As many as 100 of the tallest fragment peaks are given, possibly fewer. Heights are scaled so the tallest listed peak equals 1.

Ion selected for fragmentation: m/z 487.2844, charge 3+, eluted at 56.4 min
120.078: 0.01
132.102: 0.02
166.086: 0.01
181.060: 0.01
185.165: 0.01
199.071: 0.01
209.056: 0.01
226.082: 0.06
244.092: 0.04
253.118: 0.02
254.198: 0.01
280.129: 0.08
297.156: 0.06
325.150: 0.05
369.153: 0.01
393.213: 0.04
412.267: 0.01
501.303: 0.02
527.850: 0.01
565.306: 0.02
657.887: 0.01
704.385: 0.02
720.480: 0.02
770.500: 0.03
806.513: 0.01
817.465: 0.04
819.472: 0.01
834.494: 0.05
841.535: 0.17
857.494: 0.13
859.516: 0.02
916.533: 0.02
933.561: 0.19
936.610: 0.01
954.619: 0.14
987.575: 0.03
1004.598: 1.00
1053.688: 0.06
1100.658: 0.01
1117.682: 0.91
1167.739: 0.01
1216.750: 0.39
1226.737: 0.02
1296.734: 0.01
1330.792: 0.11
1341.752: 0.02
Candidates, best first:
1) ENVLAVIRNIRY (almost certain)
Precursor error: +0.5 ppm | Backbone bonds with an ion: 7 of 11 | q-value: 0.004 | Protein: Cochlin (COCH, O43405) | Measured neutral mass: 1458.831 Da | Order not fixed by the main ion series: I7-R8, N9-Y12
Assignments: b2-18 = 226.082, b2 = 244.092, b3-18 = 325.150, y4 = 565.306, y5-17 = 704.385, y6-17 = 817.465, y6 = 834.494, y7-17 = 916.533, y7 = 933.561, y8-17 = 987.575, y8 = 1004.598, y9-17 = 1100.658, y9 = 1117.682, y10 = 1216.750, y11 = 1330.792

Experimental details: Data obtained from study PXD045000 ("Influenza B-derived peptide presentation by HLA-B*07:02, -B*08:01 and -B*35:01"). Organism(s): Homo sapiens. The sample: strain: C1R.B*07:02; material: B-lymphoblastoid cells; genotype: transfected with HLA-B*07:02; treatment: uninfected; extract: HLA class I peptides immunopurified with W6/32 antibody; fraction: pool 7. A protease was not used on the sample before the peptides were measured. Acquisition instrument: Q Exactive.